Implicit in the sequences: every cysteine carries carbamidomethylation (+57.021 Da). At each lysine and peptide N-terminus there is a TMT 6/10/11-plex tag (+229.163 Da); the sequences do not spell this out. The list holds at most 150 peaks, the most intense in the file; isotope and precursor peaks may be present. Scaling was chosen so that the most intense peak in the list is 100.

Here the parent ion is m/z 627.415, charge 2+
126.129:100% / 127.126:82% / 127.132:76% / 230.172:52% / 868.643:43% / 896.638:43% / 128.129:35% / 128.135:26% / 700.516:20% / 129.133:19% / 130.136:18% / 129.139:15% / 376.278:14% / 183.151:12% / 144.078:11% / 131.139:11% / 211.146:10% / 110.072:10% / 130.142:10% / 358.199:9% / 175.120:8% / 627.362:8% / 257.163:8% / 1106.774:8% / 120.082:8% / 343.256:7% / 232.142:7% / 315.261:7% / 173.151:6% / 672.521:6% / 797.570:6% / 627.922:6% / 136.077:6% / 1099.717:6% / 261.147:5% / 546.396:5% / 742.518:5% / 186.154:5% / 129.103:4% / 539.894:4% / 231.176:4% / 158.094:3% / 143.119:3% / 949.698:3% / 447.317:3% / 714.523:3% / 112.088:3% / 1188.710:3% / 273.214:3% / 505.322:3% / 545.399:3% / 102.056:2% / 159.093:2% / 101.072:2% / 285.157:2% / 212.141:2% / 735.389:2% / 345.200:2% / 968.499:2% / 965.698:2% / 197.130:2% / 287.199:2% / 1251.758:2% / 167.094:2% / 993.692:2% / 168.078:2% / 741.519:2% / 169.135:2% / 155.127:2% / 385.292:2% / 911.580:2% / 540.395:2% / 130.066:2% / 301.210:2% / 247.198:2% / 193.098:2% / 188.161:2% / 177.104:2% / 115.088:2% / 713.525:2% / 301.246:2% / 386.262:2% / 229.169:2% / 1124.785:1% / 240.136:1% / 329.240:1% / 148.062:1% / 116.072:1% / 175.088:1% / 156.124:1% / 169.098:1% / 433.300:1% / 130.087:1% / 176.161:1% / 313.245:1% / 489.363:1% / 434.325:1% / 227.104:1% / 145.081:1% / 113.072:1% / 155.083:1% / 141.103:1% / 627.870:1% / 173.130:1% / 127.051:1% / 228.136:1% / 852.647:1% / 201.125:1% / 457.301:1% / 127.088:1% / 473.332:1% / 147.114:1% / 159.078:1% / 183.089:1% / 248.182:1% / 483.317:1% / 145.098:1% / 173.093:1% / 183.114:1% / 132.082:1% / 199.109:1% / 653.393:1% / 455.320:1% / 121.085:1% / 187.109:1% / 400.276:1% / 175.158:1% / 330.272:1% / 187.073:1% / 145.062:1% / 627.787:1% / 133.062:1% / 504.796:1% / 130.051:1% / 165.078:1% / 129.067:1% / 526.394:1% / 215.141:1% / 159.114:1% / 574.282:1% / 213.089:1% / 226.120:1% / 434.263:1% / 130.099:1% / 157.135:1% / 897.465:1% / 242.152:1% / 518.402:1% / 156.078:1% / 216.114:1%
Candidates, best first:
#1 IKPVPLE, probability 95%
Formula: C54[13C]8H106N10[15N]2O14; Calculated mass: 1252.8161 Da; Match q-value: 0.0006; Observed mass: 1252.815 Da; Termini: one end was not made by the enzyme
Peak annotations: E immonium (102.056), tag reporter (126.129), tag reporter (127.126), tag reporter (127.132), tag reporter (128.129), tag reporter (128.135), tag reporter (129.133), tag reporter (129.139), y1-H2O (130.051), tag reporter (130.136), tag reporter (130.142), tag reporter (131.139), y1 (148.062), tag ion (230.172), tag ion iso1 (231.176), y2 (261.147), a1 (315.261), b1 (343.256), y3 (358.199), a2 (672.521), b2 (700.516), b3 (797.570), a4 (868.643), b4 (896.638), y6 (911.580), a5 (965.698), b5 (993.692), b6 (1106.774)

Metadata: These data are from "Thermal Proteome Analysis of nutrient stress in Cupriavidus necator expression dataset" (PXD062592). Species sampled: Cupriavidus necator H16. Recorded for this sample: strain: H16; material: cells. Enzymatic digestion was performed using trypsin. Instrument of acquisition: Q Exactive. These are deconvoluted peaks, so an ion of higher charge, the precursor included, can appear at its 1+ m/z.